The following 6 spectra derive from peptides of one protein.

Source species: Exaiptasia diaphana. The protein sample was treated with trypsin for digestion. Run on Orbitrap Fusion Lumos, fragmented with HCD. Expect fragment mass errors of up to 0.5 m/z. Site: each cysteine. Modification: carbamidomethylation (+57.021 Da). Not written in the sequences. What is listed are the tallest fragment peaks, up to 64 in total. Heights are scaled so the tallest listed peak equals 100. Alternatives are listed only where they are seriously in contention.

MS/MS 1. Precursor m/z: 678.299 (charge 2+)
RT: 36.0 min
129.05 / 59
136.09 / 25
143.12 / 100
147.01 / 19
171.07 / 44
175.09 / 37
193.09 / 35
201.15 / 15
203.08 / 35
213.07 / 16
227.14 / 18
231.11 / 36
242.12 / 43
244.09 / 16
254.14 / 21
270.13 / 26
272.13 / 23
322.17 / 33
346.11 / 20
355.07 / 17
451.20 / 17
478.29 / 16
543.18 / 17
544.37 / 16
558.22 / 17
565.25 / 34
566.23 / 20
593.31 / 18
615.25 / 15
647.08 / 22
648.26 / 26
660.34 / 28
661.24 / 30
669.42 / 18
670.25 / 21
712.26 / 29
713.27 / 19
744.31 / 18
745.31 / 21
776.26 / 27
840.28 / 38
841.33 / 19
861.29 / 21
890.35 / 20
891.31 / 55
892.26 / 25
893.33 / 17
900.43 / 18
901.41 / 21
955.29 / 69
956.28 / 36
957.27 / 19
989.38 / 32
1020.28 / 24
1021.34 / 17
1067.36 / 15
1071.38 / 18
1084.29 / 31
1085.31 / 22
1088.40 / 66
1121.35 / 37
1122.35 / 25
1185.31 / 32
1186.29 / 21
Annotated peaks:
175.09 y1+ +R
322.17 y2+ +F
451.20 y3+ +E
565.25 y4+ +N
712.26 y5+ +M(ox)
840.28 y6+ +Q
955.29 y7+ +D
478.29 y7++
1084.29 y8+ +E
1185.31 y9+ +T
593.31 y9++
171.07 b2+ +GI
272.13 b3+ +T
1067.36 y8-NH3+
254.14 b3-H2O+
143.12 a2+
244.09 a3+
669.42 precursor-H2O++
841.33 y6+ isotope
956.28 y7+ isotope
1085.31 y8+ isotope
1186.29 y9+ isotope
Leading candidate: GITEDQM(ox)NEFR (confidence 99%)

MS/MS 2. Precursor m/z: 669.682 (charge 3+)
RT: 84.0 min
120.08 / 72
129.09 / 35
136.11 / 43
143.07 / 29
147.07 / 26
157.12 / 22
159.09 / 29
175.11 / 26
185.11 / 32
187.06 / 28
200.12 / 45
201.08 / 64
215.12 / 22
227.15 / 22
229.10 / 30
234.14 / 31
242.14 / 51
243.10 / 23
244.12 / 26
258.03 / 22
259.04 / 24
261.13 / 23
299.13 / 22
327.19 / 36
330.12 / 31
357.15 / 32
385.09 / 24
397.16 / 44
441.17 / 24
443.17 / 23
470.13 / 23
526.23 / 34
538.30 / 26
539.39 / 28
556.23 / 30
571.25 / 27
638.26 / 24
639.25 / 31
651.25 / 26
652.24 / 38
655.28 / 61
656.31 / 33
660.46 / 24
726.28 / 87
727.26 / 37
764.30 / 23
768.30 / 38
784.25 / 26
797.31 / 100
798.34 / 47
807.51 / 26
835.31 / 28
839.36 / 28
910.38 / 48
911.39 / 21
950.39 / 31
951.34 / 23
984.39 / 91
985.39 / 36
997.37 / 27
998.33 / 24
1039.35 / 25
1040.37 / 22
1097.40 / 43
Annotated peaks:
147.07 y1+ +K
234.14 y2+ +S
397.16 y3+ +Y
526.23 y4+ +E
639.25 y5+ +L
726.28 y6+ +S
797.31 y7+ +A
910.38 y8+ +L
1039.35 y9+ +E
229.10 b2+ +VE
357.15 b3+ +Q
470.13 b4+ +I
655.28 b6+ +NA
768.30 b7+ +I
839.36 b8+ +A
1097.40 b10+ +EE
129.09 y1-H2O+
638.26 b6-NH3+
201.08 a2+
556.23 a5+
136.11 Y immonium
656.31 b6+ isotope
727.26 y6+ isotope
798.34 y7+ isotope
911.39 y8+ isotope
Leading candidate: VEQINAIAEELASLEYSK (confidence 99%)

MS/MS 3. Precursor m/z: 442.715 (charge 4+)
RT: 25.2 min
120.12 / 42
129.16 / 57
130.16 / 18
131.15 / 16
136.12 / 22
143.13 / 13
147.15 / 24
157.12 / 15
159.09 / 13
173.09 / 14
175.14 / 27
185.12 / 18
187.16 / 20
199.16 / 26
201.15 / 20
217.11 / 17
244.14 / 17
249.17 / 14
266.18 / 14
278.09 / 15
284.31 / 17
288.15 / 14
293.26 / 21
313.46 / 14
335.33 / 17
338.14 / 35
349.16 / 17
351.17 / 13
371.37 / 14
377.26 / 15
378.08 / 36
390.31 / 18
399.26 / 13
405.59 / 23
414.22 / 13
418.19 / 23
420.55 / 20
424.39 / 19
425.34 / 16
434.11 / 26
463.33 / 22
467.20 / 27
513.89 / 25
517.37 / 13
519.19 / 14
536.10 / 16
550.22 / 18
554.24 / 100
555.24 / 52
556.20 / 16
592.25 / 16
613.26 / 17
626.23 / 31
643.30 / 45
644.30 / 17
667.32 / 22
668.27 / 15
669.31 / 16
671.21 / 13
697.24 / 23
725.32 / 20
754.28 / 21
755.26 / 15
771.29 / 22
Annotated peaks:
175.14 y1+ +R
418.19 y3+ +QD
555.24 y4+ +H
626.23 y5+ +A
697.24 y6+ +A
463.33 y8++ +DL
513.89 y9++ +T
266.18 b2+ +KH
613.26 b5+ +EAF
157.12 y1-H2O+
725.32 b6-NH3+
120.12 F immonium
556.20 y4+ isotope
Leading candidate: KHEAFETDLAAHQDR (confidence 99%)

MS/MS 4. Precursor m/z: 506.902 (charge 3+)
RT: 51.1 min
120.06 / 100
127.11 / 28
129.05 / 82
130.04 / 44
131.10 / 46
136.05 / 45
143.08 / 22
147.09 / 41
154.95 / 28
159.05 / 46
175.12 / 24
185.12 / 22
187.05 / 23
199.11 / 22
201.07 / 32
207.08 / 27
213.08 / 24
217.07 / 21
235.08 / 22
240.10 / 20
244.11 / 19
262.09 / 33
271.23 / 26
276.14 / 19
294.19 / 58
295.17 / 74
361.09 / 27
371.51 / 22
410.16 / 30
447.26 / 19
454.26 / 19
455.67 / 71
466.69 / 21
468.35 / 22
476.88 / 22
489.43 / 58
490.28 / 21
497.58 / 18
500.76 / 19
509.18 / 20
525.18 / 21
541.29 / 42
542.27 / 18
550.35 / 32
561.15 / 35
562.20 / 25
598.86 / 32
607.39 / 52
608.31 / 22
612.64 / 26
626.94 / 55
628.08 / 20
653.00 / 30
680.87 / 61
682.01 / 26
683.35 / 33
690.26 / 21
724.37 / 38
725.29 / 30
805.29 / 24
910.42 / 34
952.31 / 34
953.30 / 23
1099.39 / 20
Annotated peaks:
147.09 y1+ +K
447.26 y4+ +ENG
690.26 y6+ +KD
805.29 y7+ +D
952.31 y8+ +F
476.88 y8++
1099.39 y9+ +F
550.35 y9++
607.39 y10++ +N
680.87 y11++ +F
724.37 y12++ +S
159.05 b2+ +AS
129.05 y1-H2O+
187.05 y2-NH3+
131.10 a2+
120.06 F immonium
953.30 y8+ isotope
Leading candidate: ASFNFFDKDENGK (confidence 99%)

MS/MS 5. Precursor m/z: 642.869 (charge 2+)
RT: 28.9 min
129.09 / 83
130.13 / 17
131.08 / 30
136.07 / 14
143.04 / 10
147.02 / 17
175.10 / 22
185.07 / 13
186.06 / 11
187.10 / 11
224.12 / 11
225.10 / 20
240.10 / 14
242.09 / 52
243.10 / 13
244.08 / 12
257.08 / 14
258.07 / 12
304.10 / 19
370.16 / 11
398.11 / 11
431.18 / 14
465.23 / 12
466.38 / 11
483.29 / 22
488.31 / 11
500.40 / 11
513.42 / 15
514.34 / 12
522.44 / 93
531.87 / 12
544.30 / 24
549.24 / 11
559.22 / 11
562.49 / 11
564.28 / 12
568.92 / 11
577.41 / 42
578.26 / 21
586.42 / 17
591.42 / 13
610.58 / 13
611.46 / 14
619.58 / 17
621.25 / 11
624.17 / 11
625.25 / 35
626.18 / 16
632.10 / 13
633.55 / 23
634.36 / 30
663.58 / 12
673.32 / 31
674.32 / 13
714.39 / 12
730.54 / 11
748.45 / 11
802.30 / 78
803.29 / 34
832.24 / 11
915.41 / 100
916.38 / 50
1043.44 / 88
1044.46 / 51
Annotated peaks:
175.10 y1+ +R
431.18 y3+ +QQ
544.30 y4+ +I
673.32 y5+ +E
802.30 y6+ +E
915.41 y7+ +L
1043.44 y8+ +K
522.44 y8++
586.42 y9++ +Q
242.09 b2+ +LQ
370.16 b3+ +K
483.29 b4+ +L
224.12 b2-H2O+
225.10 b2-NH3+
465.23 b4-H2O+
634.36 precursor-H2O++
674.32 y5+ isotope
803.29 y6+ isotope
916.38 y7+ isotope
1044.46 y8+ isotope
Leading candidate: LQKLEEIQQR (confidence 99%)

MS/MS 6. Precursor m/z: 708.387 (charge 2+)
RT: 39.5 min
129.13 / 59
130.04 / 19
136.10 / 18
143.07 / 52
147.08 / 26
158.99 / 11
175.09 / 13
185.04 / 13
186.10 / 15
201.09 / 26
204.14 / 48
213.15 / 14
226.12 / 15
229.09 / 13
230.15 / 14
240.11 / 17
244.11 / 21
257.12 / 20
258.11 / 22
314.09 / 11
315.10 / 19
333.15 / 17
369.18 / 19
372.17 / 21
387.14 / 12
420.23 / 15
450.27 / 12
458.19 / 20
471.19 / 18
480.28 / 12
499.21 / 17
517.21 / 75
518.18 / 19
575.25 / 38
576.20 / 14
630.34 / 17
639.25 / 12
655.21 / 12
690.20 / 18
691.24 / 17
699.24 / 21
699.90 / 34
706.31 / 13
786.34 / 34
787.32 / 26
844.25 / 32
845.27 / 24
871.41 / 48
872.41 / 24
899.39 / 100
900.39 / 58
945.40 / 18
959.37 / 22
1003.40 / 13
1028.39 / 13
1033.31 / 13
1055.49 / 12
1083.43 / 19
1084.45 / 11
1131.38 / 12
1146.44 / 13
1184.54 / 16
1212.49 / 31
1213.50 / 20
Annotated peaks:
147.08 y1+ +K
204.14 y2+ +G
333.15 y3+ +E
420.23 y4+ +S
517.21 y5+ +P
630.34 y6+ +L
945.40 y9+ +PAF
201.09 b2+ +LS
315.10 b3+ +N
471.19 b4+ +R
639.25 b6+ +PA
786.34 b7+ +F
899.39 b8+ +L
1212.49 b11+ +PSE
129.13 y1-H2O+
186.10 y2-H2O+
499.21 y5-H2O+
699.24 precursor-H2O++
518.18 y5+ isotope
900.39 b8+ isotope
1213.50 b11+ isotope
Leading candidate: LSNRPAFLPSEGK (confidence 99%)

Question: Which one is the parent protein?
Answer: Uncharacterized protein (A0A913WUE9).

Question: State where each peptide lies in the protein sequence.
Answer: LSNRPAFLPSEGK (343-355), KHEAFETDLAAHQDR (432-446), VEQINAIAEELASLEYSK (447-464), LQKLEEIQQR (490-499), GITEDQMNEFR (731-741), ASFNFFDKDENGK (742-754).

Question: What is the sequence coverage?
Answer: Together they cover 80 out of 881 residues (9%).